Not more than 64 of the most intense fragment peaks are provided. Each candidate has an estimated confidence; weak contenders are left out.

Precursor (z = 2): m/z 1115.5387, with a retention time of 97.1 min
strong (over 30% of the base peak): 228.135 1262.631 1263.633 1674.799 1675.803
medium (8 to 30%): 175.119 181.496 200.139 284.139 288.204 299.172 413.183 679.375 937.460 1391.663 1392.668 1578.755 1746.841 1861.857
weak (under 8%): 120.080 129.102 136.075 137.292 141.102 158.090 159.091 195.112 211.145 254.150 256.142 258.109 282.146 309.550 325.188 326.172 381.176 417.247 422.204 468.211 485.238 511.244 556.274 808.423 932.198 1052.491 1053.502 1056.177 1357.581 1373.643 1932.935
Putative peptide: NLAADAPWEPLDEEYVEIR (99%)
Theoretical neutral mass: 2229.0590 Da | Explained intensity: 65% | Cleavages seen: 13 of 18 | Protein: Dipeptidyl peptidase 1 (CPC2, A0A125YLA1) | Protein positions: 276-294 | Protein's organism: Toxoplasma gondii | Stretches of unproven order: N1-L2, A4-D5, P7-W8, P10-L11, Y15-V16
Identified fragments: 1263.633: y10 isotope, 1262.631: y10, 1674.799: y13, 228.135: b2, 299.172: b3, 200.139: a2, 937.460: y7, 288.204: y2, 1392.668: y11 isotope, 284.139: PW internal, 413.183: PWE internal, 175.119: y1, 1391.663: y11, 679.375: y5, 282.146: b3-NH3, 468.211: b5-NH3, 556.274: b6, 485.238: b5, 1052.491: y8, 808.423: y6, 258.109: AAD internal, 326.172: PLD internal, 136.075: imm Y, 417.247: y3, 256.142: PW-CO internal, 211.145: PL internal, 159.091: imm W, 158.090: y1-NH3

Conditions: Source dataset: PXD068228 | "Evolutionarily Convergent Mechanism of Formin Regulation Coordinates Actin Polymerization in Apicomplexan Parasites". Sample species: Toxoplasma gondii ME49. Conditions of this sample: strain: ME49; extract: in-gel tryptic digest. Proteins were digested with trypsin. The spectra were recorded on Orbitrap Eclipse.